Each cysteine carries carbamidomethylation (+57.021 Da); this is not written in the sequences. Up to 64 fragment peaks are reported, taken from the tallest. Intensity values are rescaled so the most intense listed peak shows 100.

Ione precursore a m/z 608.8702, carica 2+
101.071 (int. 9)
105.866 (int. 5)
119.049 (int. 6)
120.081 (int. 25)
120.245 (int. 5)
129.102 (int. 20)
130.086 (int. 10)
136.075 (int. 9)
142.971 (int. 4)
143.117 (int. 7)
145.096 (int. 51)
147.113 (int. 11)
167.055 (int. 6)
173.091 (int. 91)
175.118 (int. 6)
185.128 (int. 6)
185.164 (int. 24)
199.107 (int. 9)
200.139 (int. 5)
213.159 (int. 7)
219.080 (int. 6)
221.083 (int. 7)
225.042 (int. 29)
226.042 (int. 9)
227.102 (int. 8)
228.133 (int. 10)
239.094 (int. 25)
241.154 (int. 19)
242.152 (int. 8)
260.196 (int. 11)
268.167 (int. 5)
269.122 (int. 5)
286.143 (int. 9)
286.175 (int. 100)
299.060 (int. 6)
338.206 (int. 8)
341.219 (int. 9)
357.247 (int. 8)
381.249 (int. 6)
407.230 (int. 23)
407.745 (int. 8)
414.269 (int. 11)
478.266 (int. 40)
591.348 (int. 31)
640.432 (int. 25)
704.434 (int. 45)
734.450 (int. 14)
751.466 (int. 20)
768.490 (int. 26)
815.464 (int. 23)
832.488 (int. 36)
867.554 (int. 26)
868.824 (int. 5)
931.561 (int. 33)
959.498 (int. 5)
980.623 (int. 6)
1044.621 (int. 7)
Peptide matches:
* TALVQLIAM[Oxidation]IK | very strong
Formula: C55H101N13O15S
Mass error: -0.2 ppm
Explained intensity: 68%
Bonds covered: 9 of 10
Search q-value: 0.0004
Source protein: Protein pirA (pirA, Q6UK63)
Residues: 449-459
Organism: Dictyostelium discoideum
Explained peaks: 101.071 = Imm-Q | 129.102 = y1-H2O | 130.086 = y1-NH3 | 145.096 = a2 | 147.113 = y1 | 173.091 = b2 | 185.128 = int(AL) | 185.164 = int(LV-CO) | 200.139 = int(VQ-CO) | 213.159 = int(LV) | 219.080 = int(AM[Oxidation]) | 228.133 = int(VQ) | 260.196 = y2 | 268.167 = b3-H2O | 286.175 = b3 | 341.219 = int(LVQ) | 407.230 = y3 | 414.269 = y4-CH4SO | 478.266 = y4 | 591.348 = y5 | 640.432 = y6-CH4SO | 704.434 = y6 | 768.490 = y7-CH4SO | 815.464 = y7-NH3 | 832.488 = y7 | 931.561 = y8

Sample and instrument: The study's record names Dictyostelium discoideum and Salmonella enterica subsp. enterica serovar Typhimurium str. 14028S. Sample details: fraction: gel slice 3. Protease: trypsin. Run on Q Exactive, fragmented with HCD.